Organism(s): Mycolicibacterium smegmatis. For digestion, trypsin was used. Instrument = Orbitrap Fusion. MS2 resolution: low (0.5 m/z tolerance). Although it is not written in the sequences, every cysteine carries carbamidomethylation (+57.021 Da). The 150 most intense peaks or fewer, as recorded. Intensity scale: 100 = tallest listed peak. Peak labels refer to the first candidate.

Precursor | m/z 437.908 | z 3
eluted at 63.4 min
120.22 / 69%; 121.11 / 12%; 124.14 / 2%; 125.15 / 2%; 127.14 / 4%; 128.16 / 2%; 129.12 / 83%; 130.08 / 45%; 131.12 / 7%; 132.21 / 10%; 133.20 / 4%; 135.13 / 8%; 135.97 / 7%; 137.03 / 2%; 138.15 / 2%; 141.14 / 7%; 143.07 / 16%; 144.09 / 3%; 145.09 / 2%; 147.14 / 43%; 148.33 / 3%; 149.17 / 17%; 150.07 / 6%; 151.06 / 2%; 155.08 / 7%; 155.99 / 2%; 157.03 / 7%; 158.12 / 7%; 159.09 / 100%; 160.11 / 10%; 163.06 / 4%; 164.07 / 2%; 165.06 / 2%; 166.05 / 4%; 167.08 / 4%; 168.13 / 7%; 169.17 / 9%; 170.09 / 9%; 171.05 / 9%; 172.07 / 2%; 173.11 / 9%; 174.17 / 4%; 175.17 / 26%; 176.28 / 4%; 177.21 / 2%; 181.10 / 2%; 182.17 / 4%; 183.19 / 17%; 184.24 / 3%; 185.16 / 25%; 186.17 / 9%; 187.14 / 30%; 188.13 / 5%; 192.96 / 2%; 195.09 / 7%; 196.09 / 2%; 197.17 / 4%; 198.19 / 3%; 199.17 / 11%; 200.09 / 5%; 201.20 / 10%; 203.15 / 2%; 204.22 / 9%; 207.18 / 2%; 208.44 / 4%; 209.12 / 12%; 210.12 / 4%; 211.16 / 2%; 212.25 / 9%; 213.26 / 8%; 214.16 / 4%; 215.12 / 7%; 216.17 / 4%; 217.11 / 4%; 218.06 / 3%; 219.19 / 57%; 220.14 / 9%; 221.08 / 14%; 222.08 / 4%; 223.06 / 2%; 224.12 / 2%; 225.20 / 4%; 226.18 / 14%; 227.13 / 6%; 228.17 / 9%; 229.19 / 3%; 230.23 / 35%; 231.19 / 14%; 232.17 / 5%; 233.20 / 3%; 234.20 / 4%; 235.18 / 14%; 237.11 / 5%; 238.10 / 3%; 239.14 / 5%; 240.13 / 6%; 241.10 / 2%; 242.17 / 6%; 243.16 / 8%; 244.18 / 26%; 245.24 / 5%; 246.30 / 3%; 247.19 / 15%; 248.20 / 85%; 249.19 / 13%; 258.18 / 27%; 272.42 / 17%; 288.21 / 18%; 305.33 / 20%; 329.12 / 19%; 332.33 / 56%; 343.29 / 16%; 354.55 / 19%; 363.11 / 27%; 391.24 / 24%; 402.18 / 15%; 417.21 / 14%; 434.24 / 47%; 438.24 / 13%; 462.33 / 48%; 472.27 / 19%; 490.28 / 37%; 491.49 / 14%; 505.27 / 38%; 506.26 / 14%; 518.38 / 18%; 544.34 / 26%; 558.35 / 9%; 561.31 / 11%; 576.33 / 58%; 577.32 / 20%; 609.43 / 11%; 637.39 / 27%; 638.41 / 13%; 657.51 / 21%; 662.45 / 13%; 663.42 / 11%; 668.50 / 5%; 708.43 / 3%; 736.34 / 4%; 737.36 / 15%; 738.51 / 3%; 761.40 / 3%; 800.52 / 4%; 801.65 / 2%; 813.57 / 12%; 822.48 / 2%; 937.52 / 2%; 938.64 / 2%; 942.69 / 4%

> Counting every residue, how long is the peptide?
11 residues.

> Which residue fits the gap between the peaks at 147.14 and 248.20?
It works out to 101.06, which fits threonine (T) (residue mass 101.05).

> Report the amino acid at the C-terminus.
K = lysine.

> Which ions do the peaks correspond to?
imm(W) at 159.09 | y2 at 248.20 | y1-H2O at 129.12 | imm(F) at 120.22 | y5 at 576.33 | a2 at 219.19 | a4 at 462.33 | y3 at 434.24 | y1 at 147.14 | y4 at 505.27 | b4 at 490.28 | b5 at 637.39 | y5 iso1 at 577.32 | b4-H2O at 472.27 | b2 at 247.19 | y3-NH3 at 417.21 | y4 iso1 at 506.26 | b5 iso1 at 638.41 | b6 at 736.34 | y8 at 937.52 | y7 at 822.48

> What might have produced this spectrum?
FVKDFVAAWTK
Certainty: 99%
Lower-ranked matches: none in contention